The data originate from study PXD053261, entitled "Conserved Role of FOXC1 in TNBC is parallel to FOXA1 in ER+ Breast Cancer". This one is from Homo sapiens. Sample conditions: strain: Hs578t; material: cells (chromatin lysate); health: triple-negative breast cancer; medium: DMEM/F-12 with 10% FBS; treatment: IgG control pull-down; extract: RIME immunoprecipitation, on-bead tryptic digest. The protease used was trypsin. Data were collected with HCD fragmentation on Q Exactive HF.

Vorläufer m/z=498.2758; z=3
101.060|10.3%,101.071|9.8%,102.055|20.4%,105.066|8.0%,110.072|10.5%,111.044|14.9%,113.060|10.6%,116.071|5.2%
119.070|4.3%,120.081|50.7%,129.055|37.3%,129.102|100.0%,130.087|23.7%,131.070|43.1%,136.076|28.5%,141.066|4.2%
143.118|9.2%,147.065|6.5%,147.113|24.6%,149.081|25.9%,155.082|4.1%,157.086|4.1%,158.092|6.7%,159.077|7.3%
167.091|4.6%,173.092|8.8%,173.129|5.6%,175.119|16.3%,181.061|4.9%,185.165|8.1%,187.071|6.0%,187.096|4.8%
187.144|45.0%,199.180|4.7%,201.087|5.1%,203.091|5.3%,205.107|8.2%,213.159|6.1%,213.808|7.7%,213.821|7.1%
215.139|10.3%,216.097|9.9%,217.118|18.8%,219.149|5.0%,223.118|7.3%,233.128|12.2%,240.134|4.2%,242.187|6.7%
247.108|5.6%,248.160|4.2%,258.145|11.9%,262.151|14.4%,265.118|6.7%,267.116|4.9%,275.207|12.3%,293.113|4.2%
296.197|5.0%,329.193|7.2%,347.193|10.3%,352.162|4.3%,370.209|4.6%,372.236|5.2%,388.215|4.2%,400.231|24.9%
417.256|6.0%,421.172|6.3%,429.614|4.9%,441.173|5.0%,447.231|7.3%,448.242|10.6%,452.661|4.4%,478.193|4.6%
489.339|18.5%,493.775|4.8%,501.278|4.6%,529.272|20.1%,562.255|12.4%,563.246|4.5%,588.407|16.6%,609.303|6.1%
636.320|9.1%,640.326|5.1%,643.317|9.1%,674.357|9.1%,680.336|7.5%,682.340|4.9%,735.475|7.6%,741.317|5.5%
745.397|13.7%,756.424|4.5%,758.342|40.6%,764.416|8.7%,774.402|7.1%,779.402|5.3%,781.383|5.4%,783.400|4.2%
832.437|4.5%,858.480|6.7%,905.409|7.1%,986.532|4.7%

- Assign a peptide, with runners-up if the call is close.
  RTAAENDFVTLKK
Posterior probability: 0.99
Alternatives: none

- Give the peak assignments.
  129.102 [y1-18]; 120.081 [imm(F)]; 758.342 [b7]; 400.231 [b4]; 147.113 [y1]; 130.087 [y1-17]; 102.055 [imm(E)]; 529.272 [b5]; 489.339 [y4]; 588.407 [y5]; 275.207 [y2]; 643.317 [b6]; 735.475 [y6]; 329.193 [b3]; 905.409 [b8]; 741.317 [b7-17]; 372.236 [a4]; 501.278 [a5]

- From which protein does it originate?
  Keratin, type II cytoskeletal 2 epidermal (KRT2, P35908), residues 275 to 287.

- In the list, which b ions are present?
  b3, b4, b5, b6, b7 and b8.